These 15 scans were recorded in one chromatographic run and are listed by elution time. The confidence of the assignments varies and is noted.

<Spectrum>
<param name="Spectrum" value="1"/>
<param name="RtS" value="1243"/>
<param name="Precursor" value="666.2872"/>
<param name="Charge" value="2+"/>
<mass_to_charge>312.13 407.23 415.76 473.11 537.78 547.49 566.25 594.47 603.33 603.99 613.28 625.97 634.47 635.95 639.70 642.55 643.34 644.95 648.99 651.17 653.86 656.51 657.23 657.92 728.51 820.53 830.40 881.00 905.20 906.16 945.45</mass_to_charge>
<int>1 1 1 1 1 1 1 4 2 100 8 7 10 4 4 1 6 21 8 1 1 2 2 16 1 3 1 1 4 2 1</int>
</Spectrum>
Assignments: b5-NH3 at 613.28 | y9++ at 594.47
Top hit: [Carbamyl]-TLEDQM[Oxidation]NEHR (0.40); or something else (0.60)
Neutral mass: 1330.560 Da

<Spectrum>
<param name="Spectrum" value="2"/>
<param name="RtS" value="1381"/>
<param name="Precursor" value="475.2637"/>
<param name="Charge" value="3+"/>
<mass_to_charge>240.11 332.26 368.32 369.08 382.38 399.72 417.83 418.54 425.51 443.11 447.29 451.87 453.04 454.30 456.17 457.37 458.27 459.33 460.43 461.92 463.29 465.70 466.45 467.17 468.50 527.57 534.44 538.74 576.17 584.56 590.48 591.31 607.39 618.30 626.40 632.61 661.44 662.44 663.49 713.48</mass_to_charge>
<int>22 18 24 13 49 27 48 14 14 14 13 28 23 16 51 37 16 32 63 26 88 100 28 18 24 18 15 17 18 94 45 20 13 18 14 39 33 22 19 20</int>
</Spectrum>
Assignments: y11++ at 584.56 | b7++ at 382.38 | b8++ at 417.83 | y5 at 590.48 | y6 at 661.44 | y12+++ at 451.87 | y7++ at 399.72 | b2-NH3 at 240.11 | y5 13C at 591.31 | y10++ at 527.57 | b6 at 626.40
Top hit: AK[Carbamidomethyl]NALAHALQSSR (0.35); or [Carbamidomethyl]-AKNALAHALQSSR (0.35); or something else (0.30)
Neutral mass: 1422.769 Da

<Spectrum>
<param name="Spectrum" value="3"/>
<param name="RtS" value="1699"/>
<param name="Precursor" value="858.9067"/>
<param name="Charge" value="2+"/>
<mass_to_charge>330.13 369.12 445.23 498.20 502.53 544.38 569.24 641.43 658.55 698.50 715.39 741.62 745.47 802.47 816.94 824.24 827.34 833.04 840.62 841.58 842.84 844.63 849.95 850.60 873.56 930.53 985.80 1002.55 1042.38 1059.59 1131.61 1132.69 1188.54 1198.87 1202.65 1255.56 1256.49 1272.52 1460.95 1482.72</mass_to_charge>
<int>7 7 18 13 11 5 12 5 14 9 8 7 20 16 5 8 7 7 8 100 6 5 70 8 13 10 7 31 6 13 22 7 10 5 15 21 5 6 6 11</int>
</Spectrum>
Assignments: prec-H2O++ at 849.95 | y9 at 1002.55 | y10 at 1131.61 | b11-NH3 at 1255.56 | y7 at 745.47 | y4 at 445.23 | y11 at 1202.65 | y6 at 658.55 | b9 at 1059.59 | y8 at 873.56 | b4-NH3 at 498.20 | b5-NH3 at 569.24 | b13-NH3 at 1482.72 | b6 at 715.39 | b3-NH3 at 369.12 | y10 13C at 1132.69 | b7-NH3 at 827.34 | b11 at 1272.52 | b9-NH3 at 1042.38 | y6-NH3 at 641.43 | b11-NH3 13C at 1256.49 | y5 at 544.38
Top hit: [Carbamidomethyl]-QAEEAEEQSNVNLAK (0.35); or QAE[Carbamidomethyl]EAEEQSNVNLAK (0.25); or QAEE[Carbamidomethyl]AEEQSNVNLAK (0.10); or something else (0.30)
Neutral mass: 1715.799 Da

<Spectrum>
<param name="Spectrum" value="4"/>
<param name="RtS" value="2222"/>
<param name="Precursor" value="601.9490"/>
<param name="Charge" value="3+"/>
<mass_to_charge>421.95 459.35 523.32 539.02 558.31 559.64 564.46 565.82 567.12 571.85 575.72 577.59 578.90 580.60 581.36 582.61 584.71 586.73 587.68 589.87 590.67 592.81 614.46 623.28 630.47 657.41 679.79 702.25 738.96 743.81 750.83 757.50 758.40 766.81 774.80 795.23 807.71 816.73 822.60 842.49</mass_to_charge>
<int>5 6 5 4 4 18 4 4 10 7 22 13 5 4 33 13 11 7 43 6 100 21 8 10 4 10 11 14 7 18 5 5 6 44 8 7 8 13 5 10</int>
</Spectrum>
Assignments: y13++ at 766.81 | y12++ at 702.25 | y14++ at 816.73 | y8 at 842.49 | y8++ at 421.95
Top hit: [Carbamidomethyl]-NTEFYHIPTHSDASK (0.35); or something else (0.65)
Neutral mass: 1802.825 Da

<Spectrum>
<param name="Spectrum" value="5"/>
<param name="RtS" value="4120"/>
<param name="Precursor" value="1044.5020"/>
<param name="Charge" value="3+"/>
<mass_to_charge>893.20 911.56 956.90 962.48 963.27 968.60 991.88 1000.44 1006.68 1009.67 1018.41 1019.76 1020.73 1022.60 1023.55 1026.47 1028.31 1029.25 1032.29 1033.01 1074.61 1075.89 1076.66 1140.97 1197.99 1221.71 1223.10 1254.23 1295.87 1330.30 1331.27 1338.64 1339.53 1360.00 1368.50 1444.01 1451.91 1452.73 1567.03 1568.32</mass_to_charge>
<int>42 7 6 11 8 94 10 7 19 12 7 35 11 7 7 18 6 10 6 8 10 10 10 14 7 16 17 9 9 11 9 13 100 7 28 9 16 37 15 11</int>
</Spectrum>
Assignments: y24+++ at 968.60 | y22+++ at 893.20 | y17++ at 1019.76 | y24++ at 1451.91 | y10 at 1221.71 | y22++ at 1338.64 | b8-H2O or y24-H2O+++ at 962.48 | y18++ at 1075.89 | y9 at 1074.61 | b17++ at 1029.25 | y8 at 911.56
Top hit: NNPEPWNKLGPNEQYKFYSVNVDYSK picked at isotope +1 (0.55); or NNPEPWNKLGPN[Deamidated]EQYKFYSVNVDYSK (0.10); or NN[Deamidated]PEPWNKLGPNEQYKFYSVNVDYSK (0.05); or NNPEPWNKLGPNEQ[Deamidated]YKFYSVNVDYSK (0.05); or something else (0.25)
Neutral mass: 3130.484 Da (M+1 peak)

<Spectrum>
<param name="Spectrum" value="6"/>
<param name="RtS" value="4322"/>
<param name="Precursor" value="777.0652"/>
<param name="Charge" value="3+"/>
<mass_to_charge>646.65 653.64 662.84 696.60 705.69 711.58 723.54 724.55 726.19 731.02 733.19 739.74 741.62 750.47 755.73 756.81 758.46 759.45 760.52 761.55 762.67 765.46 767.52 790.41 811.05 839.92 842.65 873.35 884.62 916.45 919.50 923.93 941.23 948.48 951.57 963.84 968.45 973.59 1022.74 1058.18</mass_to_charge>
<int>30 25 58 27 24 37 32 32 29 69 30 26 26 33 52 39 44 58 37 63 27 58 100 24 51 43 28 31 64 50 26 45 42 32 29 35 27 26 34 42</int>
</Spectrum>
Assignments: b17++ at 963.84 | y6 or y19-H2O+++ at 733.19 | b8-NH3 at 951.57 | b15++ at 842.65 | b8 at 968.45 | y18+++ at 696.60 | y8 at 919.50 | y7 at 790.41 | b12++ at 705.69
Top hit: [Carbamyl]-AKVKLEQQVDDLEGSLEQEK (0.20); or AKVK[Carbamyl]LEQQVDDLEGSLEQEK (0.05); or AK[Carbamyl]VKLEQQVDDLEGSLEQEK (0.05); or something else (0.70)
Neutral mass: 2328.174 Da

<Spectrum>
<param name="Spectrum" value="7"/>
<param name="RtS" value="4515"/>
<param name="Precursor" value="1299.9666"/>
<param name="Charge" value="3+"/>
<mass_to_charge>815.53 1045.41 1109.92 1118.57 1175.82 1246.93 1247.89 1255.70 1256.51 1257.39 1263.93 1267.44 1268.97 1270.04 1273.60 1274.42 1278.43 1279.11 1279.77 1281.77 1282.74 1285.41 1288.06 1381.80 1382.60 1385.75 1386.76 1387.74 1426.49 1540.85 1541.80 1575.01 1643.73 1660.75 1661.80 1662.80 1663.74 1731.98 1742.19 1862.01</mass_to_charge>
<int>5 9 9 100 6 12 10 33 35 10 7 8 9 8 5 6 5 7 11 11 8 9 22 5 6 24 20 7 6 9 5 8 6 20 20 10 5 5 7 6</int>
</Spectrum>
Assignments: no assignments
Top hit: none found
Neutral mass: 3896.878 Da

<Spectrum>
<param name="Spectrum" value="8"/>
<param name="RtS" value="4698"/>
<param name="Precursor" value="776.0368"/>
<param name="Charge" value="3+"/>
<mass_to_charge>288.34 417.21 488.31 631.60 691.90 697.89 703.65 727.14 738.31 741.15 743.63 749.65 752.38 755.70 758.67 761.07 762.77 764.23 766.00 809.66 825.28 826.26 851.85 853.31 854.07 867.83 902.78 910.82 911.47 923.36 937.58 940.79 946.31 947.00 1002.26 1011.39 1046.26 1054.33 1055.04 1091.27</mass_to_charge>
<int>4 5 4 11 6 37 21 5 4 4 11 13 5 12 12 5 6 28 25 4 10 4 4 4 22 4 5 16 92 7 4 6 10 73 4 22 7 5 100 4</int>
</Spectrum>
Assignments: y14++ at 854.07 | y18+++ at 703.65 | y15++ at 910.82 | y12++ at 743.63 | y16+++ at 631.60 | y13++ at 825.28 | y16++ or b17-H2O++ at 946.31 | b13++ at 691.90 | y19+++ at 727.14 | b5-H2O at 488.31 | y16-H2O++ at 937.58 | y2 at 288.34
Top hit: FASEANGYQDN[Deamidated]IARLEEEIR (0.40); or FASEAN[Deamidated]GYQDNIARLEEEIR (0.35); or FASEANGYQ[Deamidated]DNIARLEEEIR (0.15)
Neutral mass: 2325.089 Da

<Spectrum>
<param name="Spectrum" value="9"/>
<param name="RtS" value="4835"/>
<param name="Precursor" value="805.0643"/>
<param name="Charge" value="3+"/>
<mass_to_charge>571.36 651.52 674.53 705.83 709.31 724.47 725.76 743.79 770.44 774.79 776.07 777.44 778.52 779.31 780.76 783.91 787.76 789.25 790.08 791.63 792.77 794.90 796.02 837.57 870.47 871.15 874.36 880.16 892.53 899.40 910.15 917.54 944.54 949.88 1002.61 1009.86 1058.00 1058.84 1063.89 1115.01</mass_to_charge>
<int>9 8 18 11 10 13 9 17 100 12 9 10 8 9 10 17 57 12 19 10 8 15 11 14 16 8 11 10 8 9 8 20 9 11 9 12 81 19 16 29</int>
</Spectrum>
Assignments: y17++ at 1058.00 | y6 at 674.53 | b14++ at 870.47 | y7 at 837.57 | b11++ at 651.52
Top hit: NANPNEYEK[Carbamidomethyl]IAFQYGITDLR (0.15); or NANPNE[Carbamidomethyl]YEKIAFQYGITDLR (0.15); or something else (0.70)
Neutral mass: 2412.171 Da

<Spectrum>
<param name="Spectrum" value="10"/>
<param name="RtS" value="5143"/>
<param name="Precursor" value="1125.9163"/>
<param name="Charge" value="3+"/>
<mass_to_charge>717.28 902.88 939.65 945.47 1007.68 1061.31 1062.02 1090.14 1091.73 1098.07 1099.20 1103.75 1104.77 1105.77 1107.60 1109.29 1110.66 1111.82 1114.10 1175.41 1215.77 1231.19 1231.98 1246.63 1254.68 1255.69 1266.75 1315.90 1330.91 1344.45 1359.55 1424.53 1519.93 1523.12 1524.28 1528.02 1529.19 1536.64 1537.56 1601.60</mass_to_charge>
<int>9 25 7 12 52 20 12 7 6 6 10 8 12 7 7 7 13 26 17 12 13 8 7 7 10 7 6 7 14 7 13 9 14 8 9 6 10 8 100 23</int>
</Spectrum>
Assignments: y18++ at 1061.31 | y11-NH3 at 1359.55 | y24+++ at 945.47 | b20-H2O++ at 1104.77 | b11 at 1254.68 | y6 at 717.28 | b27++ at 1536.64 | y21++ at 1231.19 | y10-NH3 at 1246.63 | b11 13C at 1255.69 | b27-H2O++ at 1528.02
Top hit: LLEGEESRINLPIQTFSALNFRETSPEQR picked at isotope +1 (0.45); or LLEGEESRINLPIQTFSALN[Deamidated]FRETSPEQR (0.05); or something else (0.50)
Neutral mass: 3374.727 Da (M+1 peak)

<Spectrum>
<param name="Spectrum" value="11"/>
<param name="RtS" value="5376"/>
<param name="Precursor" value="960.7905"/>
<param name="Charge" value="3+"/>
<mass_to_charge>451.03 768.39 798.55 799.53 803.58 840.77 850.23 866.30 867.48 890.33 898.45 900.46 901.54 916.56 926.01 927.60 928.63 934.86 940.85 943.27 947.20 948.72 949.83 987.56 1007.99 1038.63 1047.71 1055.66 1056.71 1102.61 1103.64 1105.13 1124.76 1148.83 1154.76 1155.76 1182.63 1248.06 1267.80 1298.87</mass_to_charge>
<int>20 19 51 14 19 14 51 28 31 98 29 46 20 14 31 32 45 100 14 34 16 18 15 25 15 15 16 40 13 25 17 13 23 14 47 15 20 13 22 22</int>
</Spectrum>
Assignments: y16++ at 890.33 | y8 at 900.46 | b11 at 1102.61 | y9 at 987.56 | y25-H3PO4++ at 1298.87 | y8 13C at 901.54 | y8++ at 451.03 | y7 at 803.58 | b11 13C at 1103.64 | y19++ at 1047.71 | b9-H2O or y17-H2O++ at 916.56 | y21++ at 1148.83 | y20++ at 1105.13
Top hit: SVTSPISDFPAPPPYS[Phospho]AVSPPPEAFSR (0.60); or SVTS[Phospho]PISDFPAPPPYSAVSPPPEAFSR (0.10); or something else (0.30)
Neutral mass: 2879.350 Da

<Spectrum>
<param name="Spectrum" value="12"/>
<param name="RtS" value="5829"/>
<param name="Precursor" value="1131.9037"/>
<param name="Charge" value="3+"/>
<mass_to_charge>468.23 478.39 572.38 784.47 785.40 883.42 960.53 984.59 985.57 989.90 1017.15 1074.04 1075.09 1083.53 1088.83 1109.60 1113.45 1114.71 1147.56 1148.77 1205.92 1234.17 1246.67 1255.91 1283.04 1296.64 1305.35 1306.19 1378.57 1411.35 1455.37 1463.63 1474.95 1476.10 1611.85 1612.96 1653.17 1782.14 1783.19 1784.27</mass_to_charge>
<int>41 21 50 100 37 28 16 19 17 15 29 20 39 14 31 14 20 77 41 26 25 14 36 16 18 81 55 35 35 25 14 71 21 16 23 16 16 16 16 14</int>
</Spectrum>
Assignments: y6 at 784.47 | b20-H2O++ at 1114.71 | y25++ at 1463.63 | b23++ at 1305.35 | y4 at 572.38 | b4 at 468.23 | y9 at 1147.56 | y6 13C at 785.40 | y10 at 1246.67 | y23++ at 1378.57 | b18++ at 1017.15 | y7 at 883.42 | b25++ at 1411.35 | y13 at 1611.85 | y12 at 1474.95 | y8 at 984.59 | b16 at 1782.14 | y13 13C at 1612.96 | y12 13C at 1476.10 | b22++ at 1255.91 | b16 13C at 1783.19
Top hit: RVPDGLPSALEQLYLEHNNVYTVPDSYFR picked at isotope +1 (0.35); or something else (0.65)
Neutral mass: 3392.689 Da (M+1 peak)

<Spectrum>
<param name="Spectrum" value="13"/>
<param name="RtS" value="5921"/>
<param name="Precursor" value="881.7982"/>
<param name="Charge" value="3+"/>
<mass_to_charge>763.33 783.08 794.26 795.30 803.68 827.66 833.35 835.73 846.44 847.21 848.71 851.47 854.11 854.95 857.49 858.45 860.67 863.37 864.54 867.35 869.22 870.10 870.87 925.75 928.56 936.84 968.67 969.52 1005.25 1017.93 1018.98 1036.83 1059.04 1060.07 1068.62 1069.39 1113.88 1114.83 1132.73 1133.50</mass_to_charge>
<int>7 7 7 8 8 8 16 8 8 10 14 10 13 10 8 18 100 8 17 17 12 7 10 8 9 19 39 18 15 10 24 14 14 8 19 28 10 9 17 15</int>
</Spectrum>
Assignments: y16++ at 968.67 | y18++ at 1068.62 | y19++ at 1132.73 | y6 at 763.33 | b8 at 794.26
Top hit: GSSFQTVSALFRENLNKLM[Oxidation]TNLR picked at isotope +1 (0.90)
Modified residues: oxidation on M19
Neutral mass: 2642.373 Da (M+1 peak)
Order taken from the database: G1-F4, T6-V7, A9-K17, L18-R23

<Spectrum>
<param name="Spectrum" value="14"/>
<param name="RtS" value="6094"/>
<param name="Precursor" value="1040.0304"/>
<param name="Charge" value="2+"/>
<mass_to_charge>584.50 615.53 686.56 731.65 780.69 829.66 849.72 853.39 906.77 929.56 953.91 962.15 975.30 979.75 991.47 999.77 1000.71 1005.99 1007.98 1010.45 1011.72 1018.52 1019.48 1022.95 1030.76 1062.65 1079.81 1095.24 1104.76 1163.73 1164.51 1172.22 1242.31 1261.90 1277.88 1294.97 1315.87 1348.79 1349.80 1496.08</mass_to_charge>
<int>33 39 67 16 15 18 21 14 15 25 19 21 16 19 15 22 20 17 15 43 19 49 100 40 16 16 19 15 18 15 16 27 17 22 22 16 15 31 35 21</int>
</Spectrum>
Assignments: y7 at 686.56 | y6 at 615.53 | b5 at 584.50 | y14 at 1348.79 | y10 at 929.56 | y13 at 1277.88 | y19++ at 962.15 | y11 at 1000.71 | b9 at 1079.81 | b6 at 731.65 | b9-NH3 at 1062.65 | y12 at 1163.73
Top hit: [Carbamyl]-LLSNLFANYAGADAPADKGK (0.35); or something else (0.65)
Neutral mass: 2078.046 Da

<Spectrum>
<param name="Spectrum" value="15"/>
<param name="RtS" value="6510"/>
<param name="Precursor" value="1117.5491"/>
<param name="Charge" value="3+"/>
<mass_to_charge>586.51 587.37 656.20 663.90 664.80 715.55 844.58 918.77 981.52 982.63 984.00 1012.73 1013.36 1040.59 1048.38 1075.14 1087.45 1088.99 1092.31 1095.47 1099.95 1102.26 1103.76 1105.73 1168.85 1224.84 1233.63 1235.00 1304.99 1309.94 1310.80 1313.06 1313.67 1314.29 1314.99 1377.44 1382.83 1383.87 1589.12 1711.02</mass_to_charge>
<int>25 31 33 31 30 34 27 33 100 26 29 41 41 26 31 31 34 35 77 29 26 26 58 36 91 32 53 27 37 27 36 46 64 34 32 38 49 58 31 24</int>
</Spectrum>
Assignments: no assignments
Top hit: none found
Neutral mass: 3349.625 Da

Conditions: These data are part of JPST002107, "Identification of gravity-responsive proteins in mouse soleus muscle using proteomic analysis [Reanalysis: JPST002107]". Sample: Mus musculus. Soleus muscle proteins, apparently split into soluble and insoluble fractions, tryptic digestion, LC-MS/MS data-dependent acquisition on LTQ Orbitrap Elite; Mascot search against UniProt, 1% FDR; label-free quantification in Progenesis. Digestion of the proteins employed trypsin. The fragmentation method was CID, and the measurements were made on LTQ Orbitrap Elite. The fragment scans are low resolution (about ±0.5 m/z).